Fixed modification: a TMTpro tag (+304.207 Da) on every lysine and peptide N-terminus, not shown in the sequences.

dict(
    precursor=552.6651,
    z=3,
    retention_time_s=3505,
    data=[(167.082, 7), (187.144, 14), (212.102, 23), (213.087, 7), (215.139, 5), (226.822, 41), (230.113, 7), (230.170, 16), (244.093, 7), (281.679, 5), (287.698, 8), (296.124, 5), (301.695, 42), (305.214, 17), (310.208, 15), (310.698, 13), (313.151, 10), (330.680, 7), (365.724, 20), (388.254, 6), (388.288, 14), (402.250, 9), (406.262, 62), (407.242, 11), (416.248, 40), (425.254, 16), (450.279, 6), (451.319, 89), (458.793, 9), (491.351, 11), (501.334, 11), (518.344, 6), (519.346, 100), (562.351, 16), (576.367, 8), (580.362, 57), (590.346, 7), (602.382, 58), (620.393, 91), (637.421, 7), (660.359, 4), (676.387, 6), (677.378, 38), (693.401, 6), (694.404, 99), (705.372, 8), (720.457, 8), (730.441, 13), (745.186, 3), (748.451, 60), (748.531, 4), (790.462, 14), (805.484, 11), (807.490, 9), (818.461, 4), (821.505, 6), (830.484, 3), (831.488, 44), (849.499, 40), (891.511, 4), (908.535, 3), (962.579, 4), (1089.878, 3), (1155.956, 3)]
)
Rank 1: TLTQTLNEK [99%]
Mods: only the fixed ones
Chemical formula: C60[13C]14H128N14[15N]4O23
Monoisotopic mass: 1654.9751 Da
Explained intensity: 70%
Neutral mass: 1654.973 Da
Residues whose order the peaks leave open: none
Fragment ions: b2 (519.346) | y3 (694.404) | b3 (620.393) | y1 (451.319) | b1 (406.262) | b4 (748.451) | b3-H2O (602.382) | y2 (580.362) | b5-H2O (831.488) | b5 (849.499) | y3-NH3 (677.378) | internal TQ-H2O (212.102) | intact tag (305.214) | y2-H2O (562.351) | internal LT-CO (187.144) | y4-NH3 (790.462) | b4-H2O (730.441) | b2-H2O (501.334) | a2 (491.351) | y4 (807.490) | a4 (720.457) | internal TQ (230.113) | internal NE (244.093) | a5 (821.505) | y2-H2O++ (281.679) | internal LT (215.139) | y5-NH3 (891.511) | b6 (962.579) | y5 (908.535)

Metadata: The digesting enzyme was trypsin. The spectra were recorded on Orbitrap Fusion Lumos.